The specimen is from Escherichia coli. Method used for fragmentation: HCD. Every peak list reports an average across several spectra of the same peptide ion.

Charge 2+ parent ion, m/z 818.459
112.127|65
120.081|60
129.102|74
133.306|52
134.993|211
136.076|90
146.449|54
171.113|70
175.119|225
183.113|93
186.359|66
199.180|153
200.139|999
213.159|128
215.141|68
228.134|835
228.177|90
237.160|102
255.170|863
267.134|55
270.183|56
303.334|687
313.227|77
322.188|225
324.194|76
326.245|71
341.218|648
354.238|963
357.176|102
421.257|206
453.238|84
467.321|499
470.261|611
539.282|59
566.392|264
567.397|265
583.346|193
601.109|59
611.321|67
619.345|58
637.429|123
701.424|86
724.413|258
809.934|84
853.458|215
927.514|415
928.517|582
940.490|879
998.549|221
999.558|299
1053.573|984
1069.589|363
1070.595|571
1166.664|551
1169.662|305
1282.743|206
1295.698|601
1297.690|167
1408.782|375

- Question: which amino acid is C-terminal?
  The residue is arginine (R).

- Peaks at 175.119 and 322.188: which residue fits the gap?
  The step is 147.069; phenylalanine (F) has residue mass 147.068 and matches it.

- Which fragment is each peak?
  m/z 175.119: y1 +R
m/z 322.188: y2 +F
m/z 421.257: y3 +V
m/z 724.413: y5 +W(kyn)L
m/z 853.458: y6 +E
m/z 940.490: y7 +S
m/z 1053.573: y8 +L
m/z 1166.664: y9 +I
m/z 1295.698: y10 +E
m/z 1408.782: y11 +L
m/z 228.134: b2 +NL
m/z 341.218: b3 +L
m/z 470.261: b4 +E
m/z 583.346: b5 +I
m/z 324.194: b3-NH3
m/z 453.238: b4-NH3
m/z 200.139: a2
m/z 313.227: a3
m/z 213.159: internal LV
m/z 120.081: immonium F

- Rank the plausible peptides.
  - NLLEILSEW(kyn)LVFR, probability 99%

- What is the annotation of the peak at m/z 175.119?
  The peak at m/z 175.119 is y1: the last residue (R), charge 1+.

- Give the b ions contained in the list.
  b2, b3, b4 and b5.

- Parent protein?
  DNA topoisomerase 4 subunit A (parC, P0AFI2), residues 342 to 354.